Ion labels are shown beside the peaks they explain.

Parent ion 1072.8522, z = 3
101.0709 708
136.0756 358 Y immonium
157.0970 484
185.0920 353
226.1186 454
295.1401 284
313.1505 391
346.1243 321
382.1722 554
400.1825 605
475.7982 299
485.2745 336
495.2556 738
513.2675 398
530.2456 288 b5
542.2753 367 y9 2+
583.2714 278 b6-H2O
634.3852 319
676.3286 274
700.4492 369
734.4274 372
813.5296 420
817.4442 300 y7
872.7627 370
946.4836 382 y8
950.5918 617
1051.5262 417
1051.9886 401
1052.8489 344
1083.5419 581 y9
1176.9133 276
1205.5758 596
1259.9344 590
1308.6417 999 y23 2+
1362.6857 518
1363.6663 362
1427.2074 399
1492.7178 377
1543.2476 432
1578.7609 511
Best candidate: ATLDEAPMAYKDGESVLDNIHETAEIVER - tentative, 60%
Probable co-eluting peptide: SPQSLYSEEIATMEGGHEELYNQNDAEGFIHLNGLRLK [z=4] - b2 185.0920, b3 313.1505, b4 400.1825, b5 513.2675, b6 676.3286, y6 700.4492, y7 813.5296, y8 950.5918, b11 1205.5758

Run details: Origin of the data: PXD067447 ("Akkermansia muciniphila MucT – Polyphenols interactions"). Sampled organism(s): Akkermansia muciniphila ATCC BAA-835. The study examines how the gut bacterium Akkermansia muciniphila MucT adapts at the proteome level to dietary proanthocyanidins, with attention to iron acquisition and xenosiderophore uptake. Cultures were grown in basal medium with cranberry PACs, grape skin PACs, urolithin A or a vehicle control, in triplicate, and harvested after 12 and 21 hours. The proteins were cleaved with trypsin. The instrument was Orbitrap Exploris 480, and the fragmentation method was HCD.